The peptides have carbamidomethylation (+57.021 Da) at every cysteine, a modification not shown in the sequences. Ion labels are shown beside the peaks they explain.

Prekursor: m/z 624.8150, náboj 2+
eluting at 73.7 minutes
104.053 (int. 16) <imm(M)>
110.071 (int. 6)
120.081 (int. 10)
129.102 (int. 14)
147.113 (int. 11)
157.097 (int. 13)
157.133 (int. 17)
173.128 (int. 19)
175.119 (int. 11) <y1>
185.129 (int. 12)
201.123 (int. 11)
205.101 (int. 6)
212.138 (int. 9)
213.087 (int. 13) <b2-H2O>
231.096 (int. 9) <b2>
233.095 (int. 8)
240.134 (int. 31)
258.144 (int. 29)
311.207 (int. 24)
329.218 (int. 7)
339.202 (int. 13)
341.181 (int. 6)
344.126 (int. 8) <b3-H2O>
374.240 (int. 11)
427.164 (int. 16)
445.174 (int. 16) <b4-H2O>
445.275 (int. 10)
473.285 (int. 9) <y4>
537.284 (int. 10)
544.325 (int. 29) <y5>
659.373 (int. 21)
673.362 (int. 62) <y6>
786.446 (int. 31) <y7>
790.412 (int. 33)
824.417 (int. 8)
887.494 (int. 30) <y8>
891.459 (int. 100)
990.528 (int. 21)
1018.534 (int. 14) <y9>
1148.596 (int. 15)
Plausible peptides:
* ETMTIEAAINR, probability 0.99
Chemical formula: C51H89N15O19S
Intensity explained: 33%
Backbone bonds with an ion: 7 of 10
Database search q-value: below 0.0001
Observed mass: 1247.615 Da
Likely also present: VGTVTMDVAGAVK/2 at m/z 624.34, with 147.11 [y1], 157.10 [b2], 258.14 [b3], 374.24 [y4], 445.28 [y5], 659.37 [y7], 790.41 [y8], 891.46 [y9], 990.53 [y10], 1148.60 [y12]

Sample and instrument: Cleavage enzyme: trypsin. MS instrument: Orbitrap Exploris 480 | fragmentation: HCD.